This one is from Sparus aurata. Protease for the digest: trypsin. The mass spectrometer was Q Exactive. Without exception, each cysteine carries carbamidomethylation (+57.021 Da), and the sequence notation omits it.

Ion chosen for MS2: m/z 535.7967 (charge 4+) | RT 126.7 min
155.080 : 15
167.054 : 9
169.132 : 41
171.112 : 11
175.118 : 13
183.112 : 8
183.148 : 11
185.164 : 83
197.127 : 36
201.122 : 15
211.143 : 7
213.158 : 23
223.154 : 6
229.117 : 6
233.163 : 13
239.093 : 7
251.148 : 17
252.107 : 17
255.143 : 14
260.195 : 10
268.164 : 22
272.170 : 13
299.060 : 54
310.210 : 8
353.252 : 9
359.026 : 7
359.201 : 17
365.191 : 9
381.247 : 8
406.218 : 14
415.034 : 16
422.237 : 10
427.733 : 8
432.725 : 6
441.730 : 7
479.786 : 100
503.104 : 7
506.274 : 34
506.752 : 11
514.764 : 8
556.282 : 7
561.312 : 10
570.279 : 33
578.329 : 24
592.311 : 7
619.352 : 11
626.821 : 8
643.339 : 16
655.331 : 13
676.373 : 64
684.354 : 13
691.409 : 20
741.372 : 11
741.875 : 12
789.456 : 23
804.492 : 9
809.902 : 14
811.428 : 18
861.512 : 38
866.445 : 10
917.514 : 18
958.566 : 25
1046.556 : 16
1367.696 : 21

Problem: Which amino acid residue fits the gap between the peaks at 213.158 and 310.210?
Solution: A residue mass of 97.053, that of proline (P), matches the observed gap of 97.052.

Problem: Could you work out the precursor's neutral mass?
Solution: The value is 2139.158 Da, the product of (m/z − 1.00728) and 4.

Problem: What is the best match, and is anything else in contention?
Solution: VLPVLHNPSHEQIGIFSPR
Chance of being right: 0.99

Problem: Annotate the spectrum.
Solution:
m/z 175.118: y1
m/z 185.164: a2
m/z 213.158: b2
m/z 255.143: y2-NH3
m/z 272.170: y2
m/z 310.210: b3
m/z 359.201: y3
m/z 365.191: int LHN
m/z 506.274: y4
m/z 561.312: int PVLHN
m/z 592.311: y10++
m/z 619.352: y5
m/z 626.821: y11-H2O++
m/z 643.339: y17+++
m/z 676.373: y6
m/z 684.354: y12++
m/z 741.372: y13++
m/z 741.875: y13++ M+1
m/z 789.456: y7
m/z 809.902: y14++
m/z 866.445: y15++
m/z 917.514: y8
m/z 1046.556: y9
m/z 1367.696: y12

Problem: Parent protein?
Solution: Aminopeptidase (erap2, A0A671VRM2), residues 120 to 138.

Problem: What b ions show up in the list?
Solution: b2 and b3.

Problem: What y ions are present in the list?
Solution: y1, y2, y3, y4, y5, y6, y7, y8, y9, y10, y12, y13, y14, y15 and y17.